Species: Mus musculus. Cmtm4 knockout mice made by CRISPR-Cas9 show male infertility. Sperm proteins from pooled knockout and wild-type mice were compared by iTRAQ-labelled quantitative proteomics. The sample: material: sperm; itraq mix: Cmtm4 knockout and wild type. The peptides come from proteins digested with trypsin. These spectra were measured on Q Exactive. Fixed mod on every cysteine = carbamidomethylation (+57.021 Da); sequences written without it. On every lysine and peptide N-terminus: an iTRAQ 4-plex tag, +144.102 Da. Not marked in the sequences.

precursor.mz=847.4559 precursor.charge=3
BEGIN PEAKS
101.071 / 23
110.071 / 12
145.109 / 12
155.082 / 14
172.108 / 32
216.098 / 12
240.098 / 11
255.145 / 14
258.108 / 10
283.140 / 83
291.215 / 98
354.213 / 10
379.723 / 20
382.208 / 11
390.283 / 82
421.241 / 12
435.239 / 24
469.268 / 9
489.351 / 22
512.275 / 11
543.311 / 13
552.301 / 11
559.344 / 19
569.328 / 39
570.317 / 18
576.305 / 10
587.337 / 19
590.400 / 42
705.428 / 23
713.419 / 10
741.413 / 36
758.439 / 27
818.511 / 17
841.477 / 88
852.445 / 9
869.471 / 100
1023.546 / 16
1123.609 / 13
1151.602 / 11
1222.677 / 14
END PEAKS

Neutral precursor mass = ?
Applying (m/z − 1.00728) × 3 yields 2539.346 Da.

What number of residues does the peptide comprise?
Residue count: 22.

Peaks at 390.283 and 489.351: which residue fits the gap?
Observed 99.068, residue mass 99.068, matched to valine (V).

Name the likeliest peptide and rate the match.
- RGAGTPGQPGQVSQQELDTVVK - 99%

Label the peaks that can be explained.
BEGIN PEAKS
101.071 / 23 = imm. Q
110.071 / 12 = unassigned
145.109 / 12 = whole tag
155.082 / 14 = internal PG
172.108 / 32 = unassigned
216.098 / 12 = internal SQ
240.098 / 11 = internal QE-H2O
255.145 / 14 = unassigned
258.108 / 10 = internal QE
283.140 / 83 = internal PGQ
291.215 / 98 = y1
354.213 / 10 = unassigned
379.723 / 20 = unassigned
382.208 / 11 = internal PGQV
390.283 / 82 = y2
421.241 / 12 = unassigned
435.239 / 24 = b8++
469.268 / 9 = b4-NH3
489.351 / 22 = y3
512.275 / 11 = b10++
543.311 / 13 = unassigned
552.301 / 11 = unassigned
559.344 / 19 = a5
569.328 / 39 = b5-H2O
570.317 / 18 = b5-NH3
576.305 / 10 = b11++
587.337 / 19 = b5
590.400 / 42 = y4
705.428 / 23 = y5
713.419 / 10 = a7
741.413 / 36 = b7
758.439 / 27 = unassigned
818.511 / 17 = y6
841.477 / 88 = a8
852.445 / 9 = b8-NH3
869.471 / 100 = b8
1023.546 / 16 = b10
1123.609 / 13 = a11
1151.602 / 11 = b11
1222.677 / 14 = unassigned
END PEAKS

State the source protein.
Protein ERGIC-53 (Lman1, Q9D0F3), residues 381 to 402.

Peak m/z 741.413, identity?
The m/z 741.413 peak is b7, meaning the first 7 residues (RGAGTPG), charge 1+.

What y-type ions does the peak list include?
y1, y2, y3, y4, y5 and y6.

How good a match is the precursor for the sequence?
Using the theoretical m/z of 847.4605, one obtains an error of -5.5 ppm.